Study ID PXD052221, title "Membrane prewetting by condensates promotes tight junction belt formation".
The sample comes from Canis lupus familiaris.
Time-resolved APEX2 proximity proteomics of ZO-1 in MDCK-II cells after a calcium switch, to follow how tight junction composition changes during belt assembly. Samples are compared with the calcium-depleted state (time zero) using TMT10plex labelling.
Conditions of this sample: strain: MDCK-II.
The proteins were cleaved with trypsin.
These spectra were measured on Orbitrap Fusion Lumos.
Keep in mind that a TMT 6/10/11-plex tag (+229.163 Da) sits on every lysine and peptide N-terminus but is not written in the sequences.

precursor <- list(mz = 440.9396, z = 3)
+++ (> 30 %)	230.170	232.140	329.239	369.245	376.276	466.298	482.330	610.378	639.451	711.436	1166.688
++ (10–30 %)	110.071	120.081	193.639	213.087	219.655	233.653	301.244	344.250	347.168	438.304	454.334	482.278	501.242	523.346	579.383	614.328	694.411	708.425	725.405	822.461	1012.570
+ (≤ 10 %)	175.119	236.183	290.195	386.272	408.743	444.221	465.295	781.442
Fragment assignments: b4 = 711.44 | y1 = 376.28 | b2-17 = 482.33 | y3 = 610.38 | cleaved tag = 230.17 | b4-17 = 694.41 | y2 = 523.35 | b1(2+) = 193.64 | imm F = 120.08 | y4 = 725.41 | int PD = 213.09 | y5 = 822.46 | b3-17 = 579.38 | b5-17 = 781.44 | b3-17(2+) = 290.20 | b1 = 386.27
Possible sequences:
#1 RLPDSFK (confidence 0.99)
Modifications: only the fixed ones; Calculated mass: 1319.7967 Da; Precursor error: +0.2 ppm; Neutral mass: 1319.797 Da